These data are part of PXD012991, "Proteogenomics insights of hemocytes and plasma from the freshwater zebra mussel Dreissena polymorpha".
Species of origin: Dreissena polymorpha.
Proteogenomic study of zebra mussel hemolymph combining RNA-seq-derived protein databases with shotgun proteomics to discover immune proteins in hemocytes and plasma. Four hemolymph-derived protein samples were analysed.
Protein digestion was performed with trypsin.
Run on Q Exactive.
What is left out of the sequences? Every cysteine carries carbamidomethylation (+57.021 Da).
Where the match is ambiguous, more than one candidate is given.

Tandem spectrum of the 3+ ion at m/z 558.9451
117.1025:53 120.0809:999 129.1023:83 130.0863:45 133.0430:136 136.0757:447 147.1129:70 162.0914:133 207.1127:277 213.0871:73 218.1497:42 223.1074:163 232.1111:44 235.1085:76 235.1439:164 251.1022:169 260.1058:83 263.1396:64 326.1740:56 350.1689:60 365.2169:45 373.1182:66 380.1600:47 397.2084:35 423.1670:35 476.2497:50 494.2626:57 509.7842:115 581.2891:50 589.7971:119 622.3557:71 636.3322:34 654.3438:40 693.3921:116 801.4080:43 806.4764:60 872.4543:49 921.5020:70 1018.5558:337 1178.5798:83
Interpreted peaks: y1 +K = 147.1129, y2 +A = 218.1497, y3 +F = 365.2169, y4 +E = 494.2626, y5 +K = 622.3557, y6 +A = 693.3921, y7 +I = 806.4764, y8 +D = 921.5020, y9 +P = 1018.5558, y9++ = 509.7842, y10 +C = 1178.5798, y10++ = 589.7971, b2 +FS = 235.1085, y1-H2O = 129.1023, y1-NH3 = 130.0863, y4-H2O = 476.2497, y10-NH3++ = 581.2891, b3-H2O = 380.1600, a2 = 207.1127, int. PD = 213.0871, int. SY-CO = 223.1074, int. VC-CO = 232.1111, int. YV-CO = 235.1439, int. SY = 251.1022, int. VC = 260.1058, int. YV = 263.1396, int. SYV = 350.1689, int. CPD = 373.1182, int. PDIA = 397.2084, int. YVC = 423.1670, int. PDIAKE = 654.3438, Imm-F = 120.0809, Imm-C(cam) = 133.0430, Imm-Y = 136.0757
Proposed sequence: FSYVCPDIAKEFAK - secure
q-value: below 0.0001 | Species: Dreissena polymorpha | Measured neutral mass: 1673.813 Da